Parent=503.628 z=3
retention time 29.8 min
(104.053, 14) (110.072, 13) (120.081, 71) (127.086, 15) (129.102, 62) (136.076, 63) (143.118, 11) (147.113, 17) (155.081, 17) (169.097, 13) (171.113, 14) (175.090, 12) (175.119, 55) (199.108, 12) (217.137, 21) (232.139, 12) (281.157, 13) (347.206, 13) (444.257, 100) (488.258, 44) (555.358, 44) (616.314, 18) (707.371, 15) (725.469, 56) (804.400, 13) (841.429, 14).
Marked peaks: 175.119 (y1 +R), 488.258 (y5), 616.314 (y6 +Q), 841.429 (y9 +GPA), 555.358 (b5), 725.469 (b7 +LG)
Peptide candidates: {"RTLALLGPAQGGQAR": "90%"}
Modified residues: none; Neutral mass: 1507.862 Da

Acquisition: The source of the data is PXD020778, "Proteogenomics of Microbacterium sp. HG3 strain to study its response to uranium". The sample analysed here came from Microbacterium sp. Experimental condition: strain: HG3. Digested with trypsin. Instrument for these spectra: Q Exactive HF.